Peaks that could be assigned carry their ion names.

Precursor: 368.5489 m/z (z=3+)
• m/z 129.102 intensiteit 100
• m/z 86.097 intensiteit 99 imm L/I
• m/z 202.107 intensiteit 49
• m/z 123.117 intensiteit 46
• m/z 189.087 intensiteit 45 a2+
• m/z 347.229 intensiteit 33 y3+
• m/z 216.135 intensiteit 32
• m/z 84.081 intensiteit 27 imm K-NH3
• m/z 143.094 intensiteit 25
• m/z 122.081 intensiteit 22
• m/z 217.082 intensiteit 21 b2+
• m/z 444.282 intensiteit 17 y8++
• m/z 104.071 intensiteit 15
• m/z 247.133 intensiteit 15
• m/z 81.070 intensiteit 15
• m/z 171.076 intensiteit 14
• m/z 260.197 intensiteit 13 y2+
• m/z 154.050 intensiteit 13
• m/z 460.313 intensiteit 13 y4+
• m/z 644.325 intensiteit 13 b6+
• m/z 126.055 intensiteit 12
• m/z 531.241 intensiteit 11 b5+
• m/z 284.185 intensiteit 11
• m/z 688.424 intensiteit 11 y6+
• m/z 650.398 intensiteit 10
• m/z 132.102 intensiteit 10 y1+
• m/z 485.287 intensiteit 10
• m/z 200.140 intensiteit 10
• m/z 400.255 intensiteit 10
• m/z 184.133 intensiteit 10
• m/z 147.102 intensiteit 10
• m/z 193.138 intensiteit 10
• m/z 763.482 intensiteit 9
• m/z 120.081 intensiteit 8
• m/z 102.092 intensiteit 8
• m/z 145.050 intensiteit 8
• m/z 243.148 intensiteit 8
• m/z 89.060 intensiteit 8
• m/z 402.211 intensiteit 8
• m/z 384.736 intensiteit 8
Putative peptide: SEAKDLISKL (prob. 99%)
Modified residues: none
Molecular formula: C48H86N12O17
Calculated monoisotopic mass: 1102.6234 Da
Matched intensity: 39%
Bond coverage: 7 of 9
Source protein: MAP kinase-interacting serine/threonine-protein kinase 1 (MKNK1, Q9BUB5)
Position in protein: 345-354
Species: Homo sapiens

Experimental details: Material from Homo sapiens was analysed. Recorded for this sample: strain: HMy2.C1R transfected with HLA-B*40:02; material: B lymphoblastoid cells; extract: HLA class I-bound peptides (W6/32 immunoaffinity, acid elution). Keep in mind that nobody digested this sample with a protease before measuring it. Tandem mass spectra were obtained on Q Exactive by means of HCD fragmentation.